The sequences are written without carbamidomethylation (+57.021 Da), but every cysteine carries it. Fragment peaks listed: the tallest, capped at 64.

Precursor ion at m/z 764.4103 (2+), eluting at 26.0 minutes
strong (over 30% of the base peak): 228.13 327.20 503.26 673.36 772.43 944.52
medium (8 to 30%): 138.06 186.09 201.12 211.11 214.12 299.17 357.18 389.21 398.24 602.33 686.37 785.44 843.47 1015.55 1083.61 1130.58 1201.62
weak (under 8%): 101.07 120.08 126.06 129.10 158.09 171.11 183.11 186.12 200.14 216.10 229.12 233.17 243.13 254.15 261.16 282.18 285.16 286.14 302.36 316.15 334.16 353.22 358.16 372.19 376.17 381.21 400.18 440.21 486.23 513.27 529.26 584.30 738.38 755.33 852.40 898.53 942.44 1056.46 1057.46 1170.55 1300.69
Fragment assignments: 101.07 (imm(Q)), 129.10 (y1-H2O+), 158.09 (internal QG-CO), 171.11 (internal VA), 186.09 (internal QG), 186.12 (y2-H2O+), 200.14 (a2+), 211.11 (b2-NH3+), 214.12 (internal NV), 228.13 (b2+), 261.16 (y3+), 285.16 (internal NVA), 286.14 (internal VAD), 327.20 (b3+), 357.18 (internal VADA), 372.19 (y4-NH3+), 381.21 (b4-NH3+), 389.21 (y4+), 398.24 (b4+), 400.18 (internal NVAD), 486.23 (y5-NH3+), 503.26 (y5+), 513.27 (b5+), 584.30 (b6+), 602.33 (y6+), 673.36 (y7+), 738.38 (b8-H2O+), 772.43 (y8+), 843.47 (y9+), 944.52 (y10+), 1015.55 (y11+), 1130.58 (y12+), 1201.62 (y13+), 1300.69 (y14+)
Putative IDs:
1. LNVADATAVAVNQGGK (confidence 99%)
Mods: none | Calculated mass: 1526.8053 Da | Mass error: +0.5 ppm | Share of listed intensity explained: 73% | Backbone bonds with an ion: 12 of 15 | Peptide ends: one end was not made by the enzyme

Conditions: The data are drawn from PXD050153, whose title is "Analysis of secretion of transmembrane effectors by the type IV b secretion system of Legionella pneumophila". The sample originates from Legionella pneumophila. The protease here was trypsin. Data were collected with HCD fragmentation on Q Exactive.